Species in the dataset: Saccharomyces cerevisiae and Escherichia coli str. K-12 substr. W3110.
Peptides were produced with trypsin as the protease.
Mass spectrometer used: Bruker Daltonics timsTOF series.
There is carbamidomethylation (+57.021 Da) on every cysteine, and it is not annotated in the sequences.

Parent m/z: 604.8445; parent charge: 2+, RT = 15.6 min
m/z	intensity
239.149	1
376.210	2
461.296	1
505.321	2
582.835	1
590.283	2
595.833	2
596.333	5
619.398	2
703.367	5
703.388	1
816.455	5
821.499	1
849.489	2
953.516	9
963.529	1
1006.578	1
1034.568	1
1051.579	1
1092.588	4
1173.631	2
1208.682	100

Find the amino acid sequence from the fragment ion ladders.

Given a precursor m/z of 604.8445 and a charge of 2+, the neutral mass equals 1207.674 Da.

We read the y series from the C-terminus, starting from water plus a proton (19.018):
y? 590.283: +571.265 = residues left unassigned
y? 703.367: +113.084 = L/I
y? 816.455: +113.088 = L/I
y? 953.516: +137.061 = H
Taking the last y ion from MH+ leaves 255.17 = possibly R + V

Here is the b series, read from the N-terminus and starting from a proton (1.007):
b? 619.398: +618.391 = residues left unassigned
b? 849.489: +230.091 = possibly E + T, or M + V
b? 963.529: +114.040 = N
b? 1034.568: +71.039 = A
(MH+ - H2O) less the final b ion: 156.10 = R

From these steps alone: (255.17 Da)HLL(230.091 Da)NAR. Leu and Ile weigh the same, so both are written L.

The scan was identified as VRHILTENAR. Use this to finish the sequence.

The gap of 255.17 is VR, calculated 255.170.
The gap of 230.091 is TE, calculated 230.090.
Peptide mass: 1207.679 Da (calculated).

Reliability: 0.99
Fragment assignments: 239.149 -> b(2)-NH3, 376.210 -> b(3)-NH3, 590.283 -> y(5), 595.833 -> p-H2O²⁺, 596.333 -> p-NH3²⁺, 619.398 -> b(5), 703.367 -> y(6), 816.455 -> y(7), 821.499 -> a(7), 849.489 -> b(7), 953.516 -> y(8), 963.529 -> b(8), 1006.578 -> a(9), 1034.568 -> b(9), 1092.588 -> y(9)-NH3, 1208.682 -> p